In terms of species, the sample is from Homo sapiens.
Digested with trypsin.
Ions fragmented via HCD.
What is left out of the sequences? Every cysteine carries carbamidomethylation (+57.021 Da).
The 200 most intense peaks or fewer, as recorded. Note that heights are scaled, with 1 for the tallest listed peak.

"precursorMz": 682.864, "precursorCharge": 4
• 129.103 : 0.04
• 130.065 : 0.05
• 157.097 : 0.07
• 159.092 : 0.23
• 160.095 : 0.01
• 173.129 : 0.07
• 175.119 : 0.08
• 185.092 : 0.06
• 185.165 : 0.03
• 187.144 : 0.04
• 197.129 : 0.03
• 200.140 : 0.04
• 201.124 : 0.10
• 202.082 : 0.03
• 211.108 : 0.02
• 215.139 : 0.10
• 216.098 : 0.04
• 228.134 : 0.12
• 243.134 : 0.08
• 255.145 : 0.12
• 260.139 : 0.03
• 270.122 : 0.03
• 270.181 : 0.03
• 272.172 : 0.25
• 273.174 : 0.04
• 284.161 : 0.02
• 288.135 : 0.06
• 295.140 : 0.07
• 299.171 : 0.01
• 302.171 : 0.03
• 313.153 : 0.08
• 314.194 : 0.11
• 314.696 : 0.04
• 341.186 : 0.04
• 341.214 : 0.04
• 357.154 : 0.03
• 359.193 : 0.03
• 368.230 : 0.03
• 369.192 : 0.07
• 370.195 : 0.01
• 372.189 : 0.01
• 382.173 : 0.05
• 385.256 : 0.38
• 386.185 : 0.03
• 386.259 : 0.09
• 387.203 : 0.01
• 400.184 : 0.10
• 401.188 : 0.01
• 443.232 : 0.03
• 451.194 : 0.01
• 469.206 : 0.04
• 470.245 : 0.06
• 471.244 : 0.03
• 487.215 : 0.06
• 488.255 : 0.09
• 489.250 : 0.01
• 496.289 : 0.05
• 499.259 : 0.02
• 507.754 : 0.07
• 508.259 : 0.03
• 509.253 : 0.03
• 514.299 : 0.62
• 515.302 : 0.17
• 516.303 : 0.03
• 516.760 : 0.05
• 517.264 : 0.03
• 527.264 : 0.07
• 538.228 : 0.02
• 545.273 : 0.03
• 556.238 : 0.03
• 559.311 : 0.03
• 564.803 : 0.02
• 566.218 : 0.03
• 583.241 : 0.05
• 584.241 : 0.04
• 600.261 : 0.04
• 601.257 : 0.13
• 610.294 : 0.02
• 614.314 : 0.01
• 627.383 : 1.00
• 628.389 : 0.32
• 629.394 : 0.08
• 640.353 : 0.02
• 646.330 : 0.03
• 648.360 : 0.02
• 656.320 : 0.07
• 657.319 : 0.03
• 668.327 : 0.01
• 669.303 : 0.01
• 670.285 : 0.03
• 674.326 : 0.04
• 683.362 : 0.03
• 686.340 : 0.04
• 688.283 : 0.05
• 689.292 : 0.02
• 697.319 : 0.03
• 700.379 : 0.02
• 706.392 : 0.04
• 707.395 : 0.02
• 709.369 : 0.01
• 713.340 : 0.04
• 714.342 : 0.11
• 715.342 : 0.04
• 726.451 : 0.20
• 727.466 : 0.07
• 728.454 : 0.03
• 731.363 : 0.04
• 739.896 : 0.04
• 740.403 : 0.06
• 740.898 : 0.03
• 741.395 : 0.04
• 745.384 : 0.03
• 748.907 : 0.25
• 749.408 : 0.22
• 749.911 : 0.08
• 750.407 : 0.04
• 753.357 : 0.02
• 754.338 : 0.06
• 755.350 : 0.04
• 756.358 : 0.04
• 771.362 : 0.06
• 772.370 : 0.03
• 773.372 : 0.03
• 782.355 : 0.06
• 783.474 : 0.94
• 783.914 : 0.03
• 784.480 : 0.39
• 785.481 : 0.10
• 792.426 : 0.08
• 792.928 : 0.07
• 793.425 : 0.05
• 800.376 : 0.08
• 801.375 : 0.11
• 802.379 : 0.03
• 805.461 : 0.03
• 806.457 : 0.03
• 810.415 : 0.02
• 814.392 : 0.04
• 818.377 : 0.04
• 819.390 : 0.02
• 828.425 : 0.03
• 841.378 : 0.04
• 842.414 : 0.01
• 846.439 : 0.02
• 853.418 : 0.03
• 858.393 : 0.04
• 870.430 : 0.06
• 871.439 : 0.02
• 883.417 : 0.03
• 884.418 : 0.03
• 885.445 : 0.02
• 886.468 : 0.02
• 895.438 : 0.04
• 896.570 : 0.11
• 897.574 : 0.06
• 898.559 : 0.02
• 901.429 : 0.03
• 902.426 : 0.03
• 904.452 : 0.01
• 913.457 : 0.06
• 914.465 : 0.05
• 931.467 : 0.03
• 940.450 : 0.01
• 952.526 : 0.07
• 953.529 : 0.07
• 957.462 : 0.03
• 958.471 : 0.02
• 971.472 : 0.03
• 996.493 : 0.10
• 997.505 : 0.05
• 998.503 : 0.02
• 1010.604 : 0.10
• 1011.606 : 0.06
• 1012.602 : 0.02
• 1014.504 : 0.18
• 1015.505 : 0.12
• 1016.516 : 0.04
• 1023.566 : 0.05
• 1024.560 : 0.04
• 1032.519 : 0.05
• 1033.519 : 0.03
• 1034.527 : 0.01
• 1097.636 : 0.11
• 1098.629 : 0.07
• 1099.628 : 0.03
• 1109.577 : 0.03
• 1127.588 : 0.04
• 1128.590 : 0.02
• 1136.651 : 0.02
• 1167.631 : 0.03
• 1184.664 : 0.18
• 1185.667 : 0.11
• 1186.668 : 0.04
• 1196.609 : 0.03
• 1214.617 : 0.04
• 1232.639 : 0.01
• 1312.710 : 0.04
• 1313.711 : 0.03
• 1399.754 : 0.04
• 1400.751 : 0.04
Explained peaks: 175.119 is y1 +R; 272.172 is y2 +P; 385.256 is y3 +L; 514.299 is y4 +E; 627.383 is y5 +L; 314.194 is y5++; 726.451 is y6 +V; 783.474 is y7 +G; 1010.604 is y9 +NL; 1097.636 is y10 +S; 1184.664 is y11 +S; 1312.710 is y12 +Q; 1399.754 is y13 +S; 700.379 is y13++; 748.907 is y14++ +P; 792.426 is y15++ +S; 201.124 is b2 +LS; 387.203 is b3 +W; 488.255 is b4 +T; 674.326 is b5 +W; 818.377 is b7 +GS; 931.467 is b8 +L; 1032.519 is b9 +T; 1232.639 is b11 +LS; 255.145 is y2-NH3; 368.230 is y3-NH3; 496.289 is y4-H2O; 1167.631 is y11-NH3; 648.360 is y12-NH3++; 739.896 is y14-H2O++; 740.403 is y14-NH3++; 783.914 is y15-NH3++; 369.192 is b3-H2O; 470.245 is b4-H2O; 656.320 is b5-H2O; 713.340 is b6-H2O; 800.376 is b7-H2O; 913.457 is b8-H2O; 1014.504 is b9-H2O; 1127.588 is b10-H2O; 1214.617 is b11-H2O; 173.129 is a2; 129.103 is internal-GV-CO; 157.097 is internal-GV; 185.092 is internal-SP; 187.144 is internal-LT-CO; 197.129 is internal-LT-H2O; 200.140 is internal-NL-CO; 202.082 is internal-SN; 215.139 is internal-LT; 216.098 is internal-SQ; 228.134 is internal-NL; 243.134 is internal-LE; 260.139 is internal-WT-CO; 270.122 is internal-WT-H2O; 270.181 is internal-LGV; 284.161 is internal-SLT-H2O; 288.135 is internal-WT; 295.140 is internal-PSQ-H2O; 302.171 is internal-SLT; 313.153 is internal-PSQ; 359.193 is internal-GSLT; 372.189 is internal-SNLG; 400.184 is internal-SPSQ; 487.215 is internal-PSQSS; 601.257 is internal-PSQSSN; 159.092 is Imm-W; 160.095 is Imm-W 13C; 273.174 is y2 13C; 314.696 is y5++ 13C; 370.195 is b3-H2O 13C; 386.259 is y3 13C; 401.188 is internal-SPSQ 13C; 471.244 is b4-H2O 13C; 515.302 is y4 13C; 516.303 is y4 13C2; 628.389 is y5 13C; 629.394 is y5 13C2; 657.319 is b5-H2O 13C; 749.408 is y14++ 13C; 749.911 is y14++ 13C2; 750.407 is y14++ 13C3; 784.480 is y7 13C; 785.481 is y7 13C2; 792.928 is y15++ 13C; 793.425 is y15++ 13C2; 914.465 is b8-H2O 13C; 1011.606 is y9 13C; 1012.602 is y9 13C2; 1015.505 is b9-H2O 13C; 1016.516 is b9-H2O 13C2; 1033.519 is b9 13C; 1034.527 is b9 13C2; 1128.590 is b10-H2O 13C; 1185.667 is y11 13C; 1186.668 is y11 13C2; 1313.711 is y12 13C; 1400.751 is y13 13C
Ranked matches:
1. LSWTWGSLTLSPSQSSNLGVLELPR - 0.99
Mods: none | Elemental formula: C123H194N32O38 | Monoisotopic mass: 2727.4232 Da | Matched intensity: 72% | Neutral mass: 2727.427 Da